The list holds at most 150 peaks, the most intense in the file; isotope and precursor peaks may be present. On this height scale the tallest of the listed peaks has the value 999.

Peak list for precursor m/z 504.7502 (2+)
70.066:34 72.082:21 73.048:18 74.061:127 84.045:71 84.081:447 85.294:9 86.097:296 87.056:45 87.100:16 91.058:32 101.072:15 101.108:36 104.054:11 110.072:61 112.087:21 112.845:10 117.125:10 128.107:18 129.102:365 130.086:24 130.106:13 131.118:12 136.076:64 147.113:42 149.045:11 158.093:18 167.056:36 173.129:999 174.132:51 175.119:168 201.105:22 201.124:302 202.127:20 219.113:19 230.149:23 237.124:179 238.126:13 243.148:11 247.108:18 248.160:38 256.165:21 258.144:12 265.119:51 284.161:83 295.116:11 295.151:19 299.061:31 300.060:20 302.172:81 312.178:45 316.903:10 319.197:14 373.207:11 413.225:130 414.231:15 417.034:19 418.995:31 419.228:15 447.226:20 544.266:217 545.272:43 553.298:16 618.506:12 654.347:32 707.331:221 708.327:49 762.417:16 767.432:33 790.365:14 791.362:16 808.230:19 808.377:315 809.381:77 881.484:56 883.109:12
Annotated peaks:
175.119,y_1
312.178,y_2
413.225,y_3
544.266,y_4
707.331,y_5
808.377,y_6
201.124,b_2
302.172,b_3
158.093,y_1-17
295.151,y_2-17
790.365,y_6-18
284.161,b_3-18
447.226,b_4-18
173.129,a_2
237.124,int TY-28
247.108,int TY-18
265.119,int TY
74.061,immonium T
86.097,immonium L/I
104.054,immonium M
110.072,immonium H
112.087,immonium R-17
136.076,immonium Y
87.100,immonium L/I 13C
174.132,a_2 13C
202.127,b_2 13C
238.126,int TY-28 13C
414.231,y_3 13C
545.272,y_4 13C
809.381,y_6 13C
ID: SLTYMTHR [99%]
Mods: none
Molecular formula: C43H69N13O13S
Error: -0.0 ppm
Explained intensity: 67%
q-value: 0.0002
Protein: Uncharacterized protein (LtaPh_1612200, A0A640KCQ4)
Protein positions: 1540-1547
Protein's organism: Leishmania tarentolae
Neutral mass: 1007.486 Da

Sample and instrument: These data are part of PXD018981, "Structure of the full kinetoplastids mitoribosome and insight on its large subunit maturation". Species in the dataset: Leishmania tarentolae and Trypanosoma cruzi cruzi. Cleavage enzyme: trypsin. Instrument = Q Exactive.